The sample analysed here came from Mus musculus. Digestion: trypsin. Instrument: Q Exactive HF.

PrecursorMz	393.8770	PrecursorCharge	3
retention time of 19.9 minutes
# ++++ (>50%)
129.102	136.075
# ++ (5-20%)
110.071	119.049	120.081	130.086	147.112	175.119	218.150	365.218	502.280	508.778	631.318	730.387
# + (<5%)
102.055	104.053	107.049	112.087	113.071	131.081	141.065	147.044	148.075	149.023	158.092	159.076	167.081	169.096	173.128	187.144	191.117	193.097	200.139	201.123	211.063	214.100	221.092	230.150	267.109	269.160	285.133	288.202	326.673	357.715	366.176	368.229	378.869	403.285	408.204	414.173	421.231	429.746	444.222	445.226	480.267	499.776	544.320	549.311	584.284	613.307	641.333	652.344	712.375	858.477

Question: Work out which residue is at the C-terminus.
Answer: K, lysine.

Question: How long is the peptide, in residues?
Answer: The peptide has 10 residues.

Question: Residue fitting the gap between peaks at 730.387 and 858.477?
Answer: A gap of 128.090 fits lysine (K), residue mass 128.095.

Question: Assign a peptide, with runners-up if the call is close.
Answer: YGTKVEHFAK, confident

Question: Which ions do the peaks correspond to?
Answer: immonium E (102.055); immonium H (110.071); immonium F (120.081); y_1-H2O (129.102); y_1-NH3 (130.086); internal GT-CO (131.081); immonium Y (136.075); internal GT-H2O (141.065); y_1 (147.112); internal GT (159.076); a_2 (193.097); y_2-H2O (200.139); y_2-NH3 (201.123); y_2 (218.150); b_2 (221.092); internal TK (230.150); internal EH (267.109); internal HF (285.133); y_3 (365.218); internal VEH (366.176); b_7 2+ (408.204); internal EHF (414.173); y_7-NH3 2+ (421.231); y_7 2+ (429.746); y_8 2+ (480.267); y_9-H2O 2+ (499.776); y_4 (502.280); y_9 2+ (508.778); y_5-H2O (613.307); y_5 (631.318); y_6-H2O (712.375); y_6 (730.387); y_7 (858.477)

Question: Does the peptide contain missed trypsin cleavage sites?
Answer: 1 in total, after K4.

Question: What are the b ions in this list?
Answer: b2 and b7.